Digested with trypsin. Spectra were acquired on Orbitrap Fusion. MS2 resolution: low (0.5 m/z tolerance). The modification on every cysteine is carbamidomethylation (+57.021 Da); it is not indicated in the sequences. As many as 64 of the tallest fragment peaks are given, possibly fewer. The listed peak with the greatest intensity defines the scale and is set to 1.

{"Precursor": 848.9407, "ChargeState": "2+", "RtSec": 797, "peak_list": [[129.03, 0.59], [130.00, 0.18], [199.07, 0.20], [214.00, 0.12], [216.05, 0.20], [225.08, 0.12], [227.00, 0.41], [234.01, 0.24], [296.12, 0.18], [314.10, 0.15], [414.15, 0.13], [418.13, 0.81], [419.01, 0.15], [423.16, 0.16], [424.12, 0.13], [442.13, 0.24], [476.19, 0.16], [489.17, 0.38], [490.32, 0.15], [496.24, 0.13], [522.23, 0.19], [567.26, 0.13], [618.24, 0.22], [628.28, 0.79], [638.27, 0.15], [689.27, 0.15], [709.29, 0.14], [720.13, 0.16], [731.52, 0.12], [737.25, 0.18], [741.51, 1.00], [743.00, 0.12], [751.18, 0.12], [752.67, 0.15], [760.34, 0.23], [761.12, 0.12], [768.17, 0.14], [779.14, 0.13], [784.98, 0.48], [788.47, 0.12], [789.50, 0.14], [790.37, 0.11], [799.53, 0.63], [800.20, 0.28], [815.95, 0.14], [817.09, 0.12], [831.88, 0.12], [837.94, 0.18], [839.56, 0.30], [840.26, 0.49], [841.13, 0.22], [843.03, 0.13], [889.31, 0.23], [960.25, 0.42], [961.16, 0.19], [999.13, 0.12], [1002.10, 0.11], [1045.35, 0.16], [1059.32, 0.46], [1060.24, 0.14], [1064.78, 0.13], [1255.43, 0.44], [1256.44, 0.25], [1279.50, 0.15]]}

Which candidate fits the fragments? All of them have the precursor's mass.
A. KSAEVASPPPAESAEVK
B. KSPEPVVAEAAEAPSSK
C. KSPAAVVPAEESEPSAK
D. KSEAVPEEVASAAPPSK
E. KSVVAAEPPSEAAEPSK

Answer: B
Matched b and y fragment ions: 3 for A, 18 for B, 5 for C, 5 for D and 6 for E.

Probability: 0.99
Peak assignments:
y1-H2O 129.03
b2-NH3 199.07
b2 216.05
y2 234.01
b3-NH3 296.12
a4 414.15
y4 418.13
y4 isotope 419.01
b4 442.13
y5 489.17
y5 isotope 490.32
b5-NH3 522.23
y6 618.24
y13++ 628.28
b6 638.27
y7 689.27
a7 709.29
b7 737.25
y15++ 741.51
y8 760.34
y16++ 784.98
precursor-H2O++ 840.26
y9 889.31
y10 960.25
y10 isotope 961.16
y11 1059.32
y11 isotope 1060.24
y13 1255.43
y13 isotope 1256.44
b13 1279.50